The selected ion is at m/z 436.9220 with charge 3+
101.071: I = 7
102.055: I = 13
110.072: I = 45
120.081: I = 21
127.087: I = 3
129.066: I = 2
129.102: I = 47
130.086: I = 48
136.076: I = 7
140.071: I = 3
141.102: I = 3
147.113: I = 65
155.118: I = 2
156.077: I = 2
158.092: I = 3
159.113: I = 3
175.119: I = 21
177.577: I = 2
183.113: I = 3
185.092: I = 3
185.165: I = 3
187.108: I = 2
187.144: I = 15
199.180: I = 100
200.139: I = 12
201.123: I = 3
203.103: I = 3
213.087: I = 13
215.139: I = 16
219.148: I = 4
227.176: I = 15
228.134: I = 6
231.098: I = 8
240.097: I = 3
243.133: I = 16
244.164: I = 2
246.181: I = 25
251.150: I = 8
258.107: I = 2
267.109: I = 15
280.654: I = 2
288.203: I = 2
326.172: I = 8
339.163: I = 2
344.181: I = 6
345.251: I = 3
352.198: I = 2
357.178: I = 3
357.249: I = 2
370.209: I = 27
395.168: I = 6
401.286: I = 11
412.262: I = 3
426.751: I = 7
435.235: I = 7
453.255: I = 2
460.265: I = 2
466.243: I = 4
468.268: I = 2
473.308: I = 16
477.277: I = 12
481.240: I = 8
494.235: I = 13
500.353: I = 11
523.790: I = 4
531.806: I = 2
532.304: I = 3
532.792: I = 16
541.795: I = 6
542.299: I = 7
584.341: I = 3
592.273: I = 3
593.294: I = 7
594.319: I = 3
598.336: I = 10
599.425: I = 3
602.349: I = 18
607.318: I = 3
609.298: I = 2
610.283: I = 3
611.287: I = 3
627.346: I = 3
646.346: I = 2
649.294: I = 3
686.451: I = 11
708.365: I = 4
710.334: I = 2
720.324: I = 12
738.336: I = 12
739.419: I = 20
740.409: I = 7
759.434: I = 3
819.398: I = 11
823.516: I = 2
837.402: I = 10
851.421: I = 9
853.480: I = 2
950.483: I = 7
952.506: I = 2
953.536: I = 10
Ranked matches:
1. LLETLHEGAVVK | very high
PTMs: none
Molecular formula: C59H101N15O18
Bond coverage: 10 of 11
Measured neutral mass: 1307.744 Da
Residues whose order the peaks leave open: G8-A9
Fragment matches: 199.180 (a(2)) | 147.113 (y(1)) | 130.086 (y(1)-NH3) | 129.102 (y(1)-H2O) | 110.072 (Imm-H) | 370.209 (y(7) 2+) | 246.181 (y(2)) | 739.419 (y(7)) | 602.349 (y(6)) | 215.139 (int(TL)) | 243.133 (int(LE)) | 473.308 (y(5)) | 532.792 (y(10)-H2O 2+) | 267.109 (int(HE)) | 227.176 (b(2)) | 187.144 (int(TL-CO)) | 213.087 (int(ET-H2O)) | 102.055 (Imm-E) | 477.277 (y(9) 2+) | 598.336 (y(11) 2+) | 953.536 (y(9)) | 231.098 (int(ET)) | 326.172 (int(LET-H2O)) | 481.240 (int(ETLH)) | 251.150 (int(LH)) | 542.299 (y(10) 2+ isotope) | 101.071 (int(GA-CO)) | 426.751 (y(8) 2+) | 541.795 (y(10) 2+) | 395.168 (int(HEGA)) | 344.181 (int(LET)) | 228.134 (int(GAV)) | 240.097 (int(EGA-H2O)) | 357.178 (int(EGAV)) | 345.251 (y(3)) | 203.103 (int(ET-CO)) | 584.341 (y(6)-H2O) | 468.268 (y(9)-H2O 2+) | 258.107 (int(EGA)) | 352.198 (int(TLH)) | 129.066 (int(GA))

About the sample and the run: Protein cleavage by trypsin. Recorded on Q Exactive.